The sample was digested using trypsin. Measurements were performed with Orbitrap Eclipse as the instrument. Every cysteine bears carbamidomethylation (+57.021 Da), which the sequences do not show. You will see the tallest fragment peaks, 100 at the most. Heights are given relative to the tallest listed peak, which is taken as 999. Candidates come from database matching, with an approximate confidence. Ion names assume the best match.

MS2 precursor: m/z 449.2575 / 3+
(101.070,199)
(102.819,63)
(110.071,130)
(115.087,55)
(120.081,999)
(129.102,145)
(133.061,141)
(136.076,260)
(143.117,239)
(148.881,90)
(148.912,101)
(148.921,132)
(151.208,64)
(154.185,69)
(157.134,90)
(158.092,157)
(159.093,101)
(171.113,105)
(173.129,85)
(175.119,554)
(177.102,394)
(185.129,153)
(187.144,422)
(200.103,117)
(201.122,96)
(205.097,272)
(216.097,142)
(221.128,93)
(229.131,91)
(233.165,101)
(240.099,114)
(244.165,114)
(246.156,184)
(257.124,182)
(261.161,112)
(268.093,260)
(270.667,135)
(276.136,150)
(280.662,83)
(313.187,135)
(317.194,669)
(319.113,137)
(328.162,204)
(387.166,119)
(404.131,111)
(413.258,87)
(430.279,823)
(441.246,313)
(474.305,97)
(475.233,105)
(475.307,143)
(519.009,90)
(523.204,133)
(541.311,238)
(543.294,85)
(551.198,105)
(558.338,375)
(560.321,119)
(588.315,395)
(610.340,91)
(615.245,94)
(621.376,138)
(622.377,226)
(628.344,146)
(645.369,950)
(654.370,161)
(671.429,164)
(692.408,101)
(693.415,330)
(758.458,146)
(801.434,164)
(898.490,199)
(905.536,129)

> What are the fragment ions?
175.119 y1, 246.156 y2, 317.194 y3, 430.279 y4, 558.338 y5, 645.369 y6, 758.458 y7, 185.129 b2, 313.187 b3, 441.246 b4, 588.315 b5, 158.092 y1-NH3, 229.131 y2-NH3, 541.311 y5-NH3, 628.344 y6-NH3, 898.490 b8-H2O, 157.134 a2, 560.321 a5, 173.129 LS-CO internal, 200.103 AQ internal, 201.122 LS internal, 216.097 SQ internal, 233.165 FL-CO internal, 257.124 QQ internal, 261.161 FL internal, 328.162 AQQ internal, 475.233 AQQF internal, 101.070 Imm-Q, 120.081 Imm-F

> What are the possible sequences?
- IAQQFLSQLAAR: 0.99
Probable second peptide in the scan: GFAFVSLR (2+, m/z 448.75): 205.097 b2, 276.136 b3, 474.305 y4, 621.376 y5, 692.408 y6